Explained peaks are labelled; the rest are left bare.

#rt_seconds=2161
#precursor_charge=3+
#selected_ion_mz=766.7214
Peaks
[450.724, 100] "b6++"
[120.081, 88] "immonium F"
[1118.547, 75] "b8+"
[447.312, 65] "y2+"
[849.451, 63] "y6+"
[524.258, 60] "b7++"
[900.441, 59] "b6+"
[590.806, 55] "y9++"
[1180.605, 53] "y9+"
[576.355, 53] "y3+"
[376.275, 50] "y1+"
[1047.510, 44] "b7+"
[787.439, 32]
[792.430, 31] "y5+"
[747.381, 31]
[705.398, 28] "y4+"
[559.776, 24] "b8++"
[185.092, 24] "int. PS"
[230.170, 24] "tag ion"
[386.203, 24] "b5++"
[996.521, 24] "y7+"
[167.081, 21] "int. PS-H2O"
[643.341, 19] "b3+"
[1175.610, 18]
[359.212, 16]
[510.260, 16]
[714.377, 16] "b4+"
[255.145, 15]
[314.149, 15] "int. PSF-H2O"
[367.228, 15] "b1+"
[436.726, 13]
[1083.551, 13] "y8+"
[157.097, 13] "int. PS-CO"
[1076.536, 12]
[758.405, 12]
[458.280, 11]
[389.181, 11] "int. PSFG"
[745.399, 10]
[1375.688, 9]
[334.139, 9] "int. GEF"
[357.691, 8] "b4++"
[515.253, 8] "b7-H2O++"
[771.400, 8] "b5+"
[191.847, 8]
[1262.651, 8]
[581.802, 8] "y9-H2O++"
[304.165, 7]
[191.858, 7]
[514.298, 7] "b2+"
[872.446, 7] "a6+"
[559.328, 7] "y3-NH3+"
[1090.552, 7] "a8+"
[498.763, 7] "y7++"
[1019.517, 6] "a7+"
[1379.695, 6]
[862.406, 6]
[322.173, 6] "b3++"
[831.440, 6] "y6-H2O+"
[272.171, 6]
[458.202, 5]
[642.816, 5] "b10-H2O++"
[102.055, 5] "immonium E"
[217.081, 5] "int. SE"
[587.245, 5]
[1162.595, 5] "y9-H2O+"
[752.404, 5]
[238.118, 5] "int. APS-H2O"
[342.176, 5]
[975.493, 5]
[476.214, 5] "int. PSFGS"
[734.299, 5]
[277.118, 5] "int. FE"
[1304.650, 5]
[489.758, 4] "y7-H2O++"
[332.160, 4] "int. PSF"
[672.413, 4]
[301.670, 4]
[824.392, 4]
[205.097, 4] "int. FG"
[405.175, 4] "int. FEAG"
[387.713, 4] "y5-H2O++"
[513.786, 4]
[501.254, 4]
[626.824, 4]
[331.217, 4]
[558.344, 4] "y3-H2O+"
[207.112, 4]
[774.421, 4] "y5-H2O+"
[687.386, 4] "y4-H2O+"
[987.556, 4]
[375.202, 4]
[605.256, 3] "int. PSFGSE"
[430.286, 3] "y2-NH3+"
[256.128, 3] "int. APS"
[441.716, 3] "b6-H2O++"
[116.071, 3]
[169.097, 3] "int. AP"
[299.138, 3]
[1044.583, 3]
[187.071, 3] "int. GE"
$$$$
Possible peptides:
- (tmt)-HFEAGEFAPSFGSEEAK(tmt)	0.99
Modified residues: a TMT 6/10/11-plex tag on the N-terminus and a TMT 6/10/11-plex tag on K17
Molecular formula: C99[13C]8H154N22[15N]2O32
Theoretical neutral mass: 2297.1370 Da
Precursor error: +2.3 ppm
Explained intensity: 79%
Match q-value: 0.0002
Order not fixed by the main ion series: none
Probable co-eluting peptide: (tmt)-EVTIDVTGMSPR [z=2] - y2+ 272.171, b2+ 458.280, b4+ 672.413, y7+ 747.381, b5+ 787.439, y8+ 862.406, y9+ 975.493, b7+ 987.556, b8+ 1044.583, y10+ 1076.536, b9+ 1175.610, b10+ 1262.651

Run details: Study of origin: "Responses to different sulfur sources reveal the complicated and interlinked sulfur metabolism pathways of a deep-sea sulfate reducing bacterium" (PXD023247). The sample was taken from Oceanidesulfovibrio marinus. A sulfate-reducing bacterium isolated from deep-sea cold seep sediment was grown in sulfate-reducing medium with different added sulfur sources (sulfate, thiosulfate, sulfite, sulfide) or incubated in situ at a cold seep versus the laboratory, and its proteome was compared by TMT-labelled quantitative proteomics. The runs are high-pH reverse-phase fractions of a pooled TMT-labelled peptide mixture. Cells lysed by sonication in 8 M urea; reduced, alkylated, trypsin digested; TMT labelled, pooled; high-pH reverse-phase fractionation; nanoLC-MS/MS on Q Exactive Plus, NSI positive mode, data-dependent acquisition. Sample details: run type: fraction series; strain: CS1; material: cells. Protease for the digest: trypsin. Instrument and fragmentation method: Q Exactive Plus, HCD.